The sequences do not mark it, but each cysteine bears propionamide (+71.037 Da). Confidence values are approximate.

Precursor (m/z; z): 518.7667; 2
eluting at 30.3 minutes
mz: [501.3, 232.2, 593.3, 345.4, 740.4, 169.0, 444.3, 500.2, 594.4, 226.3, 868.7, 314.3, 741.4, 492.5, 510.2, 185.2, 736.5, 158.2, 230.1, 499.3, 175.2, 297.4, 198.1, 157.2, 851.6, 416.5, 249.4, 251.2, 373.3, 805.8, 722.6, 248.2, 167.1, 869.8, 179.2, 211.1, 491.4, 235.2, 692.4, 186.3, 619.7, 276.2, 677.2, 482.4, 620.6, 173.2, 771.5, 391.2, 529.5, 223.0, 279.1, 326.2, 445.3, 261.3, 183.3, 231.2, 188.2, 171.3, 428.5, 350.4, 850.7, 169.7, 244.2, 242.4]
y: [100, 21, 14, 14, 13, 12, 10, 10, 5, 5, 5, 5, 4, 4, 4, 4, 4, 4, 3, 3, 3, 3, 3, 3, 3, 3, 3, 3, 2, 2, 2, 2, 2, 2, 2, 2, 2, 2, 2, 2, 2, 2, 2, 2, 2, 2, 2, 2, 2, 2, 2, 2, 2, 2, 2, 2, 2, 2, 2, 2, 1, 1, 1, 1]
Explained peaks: 232.2: y2, 593.3: y5, 345.4: y3, 740.4: y6, 169.0: b2, 444.3: b4, 594.4: y5 13C, 868.7: y7, 741.4: y6 13C, 492.5: y4, 158.2: y1-NH3, 175.2: y1, 157.2: y1-H2O, 851.6: y7-NH3, 722.6: y6-H2O, 869.8: y7 13C, 445.3: b4 13C
Proposed peptide: APQFTM(+15.99)LGR (confident, 99%)
Modifications: oxidation on M6 | Error: +1.6 ppm | Explained intensity: 37% | Backbone bonds with an ion: 7 of 8 | Protein match: Ciliary microtubule associated protein 1B (Cimap1b, Q5M8M2) | Residues: 199-207 | Stretches of unproven order: A1-P2

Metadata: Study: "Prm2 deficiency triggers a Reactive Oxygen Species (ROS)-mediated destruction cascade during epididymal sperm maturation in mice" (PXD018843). The origin of the sample is Mus musculus. Protein digestion was performed with trypsin. MS2 spectra: CID, acquired on LTQ Orbitrap Elite. Expect fragment mass errors of up to 0.5 m/z.